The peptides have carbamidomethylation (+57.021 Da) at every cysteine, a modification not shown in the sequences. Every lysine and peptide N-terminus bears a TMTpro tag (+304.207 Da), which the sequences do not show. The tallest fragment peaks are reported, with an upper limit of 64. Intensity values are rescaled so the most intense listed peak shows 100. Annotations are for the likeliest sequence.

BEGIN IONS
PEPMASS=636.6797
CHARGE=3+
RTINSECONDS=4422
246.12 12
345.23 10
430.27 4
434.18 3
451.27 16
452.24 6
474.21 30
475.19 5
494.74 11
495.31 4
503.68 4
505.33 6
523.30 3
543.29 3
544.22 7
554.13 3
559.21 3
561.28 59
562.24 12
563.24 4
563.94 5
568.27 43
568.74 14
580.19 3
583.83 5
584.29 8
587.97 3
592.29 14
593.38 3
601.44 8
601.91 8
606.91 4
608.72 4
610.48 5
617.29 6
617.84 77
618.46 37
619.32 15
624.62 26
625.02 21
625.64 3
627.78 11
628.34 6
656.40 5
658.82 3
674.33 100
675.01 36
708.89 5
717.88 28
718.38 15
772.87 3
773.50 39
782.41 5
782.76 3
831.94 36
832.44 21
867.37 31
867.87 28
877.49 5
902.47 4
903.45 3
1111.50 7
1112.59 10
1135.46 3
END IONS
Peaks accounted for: y_6+ 674.33, b_9++ 617.84, y_5+ 561.28, b_8++ 568.27, y_7+ 773.50, b_13++ 831.94, b_14++ 867.37, y_4+ 474.21, b_11++ 717.88, b_3+ 592.29, y_5+ M+1 562.24, y_2+ 246.12, b_7-H2O++ 494.74, y_3+ 345.23, y_5-NH3+ 544.22, b_2+ 505.33, y_4+ M+1 475.19, b_12++ 782.41, b_11-H2O++ 708.89, b_6+ 877.49, y_11++ 610.48, y_6-H2O+ 656.40, y_8+ 902.47, y_12++ 658.82, b_3+ M+1 593.38, b_8+ 1135.46, b_8-H2O++ 559.21, y_5-H2O+ 543.29
Proposed peptides:
- TVSPSTEEVLSEVAR: 99%
Mods: only the fixed ones; Formula: C75[13C]7H139N19[15N]2O30; Precursor error: +0.0 ppm; Observed mass: 1907.017 Da

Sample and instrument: The sample under study is from Streptomyces formicae. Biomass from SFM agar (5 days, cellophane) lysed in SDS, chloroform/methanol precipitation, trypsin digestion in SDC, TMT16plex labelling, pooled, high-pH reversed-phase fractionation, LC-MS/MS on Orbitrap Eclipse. Experimental condition: material: whole-cell biomass; medium: SFM agar; time: 5 days growth. Digestion enzyme: trypsin. The fragmentation method was CID, and the measurements were made on Orbitrap Eclipse. Expect fragment mass errors of up to 0.5 m/z.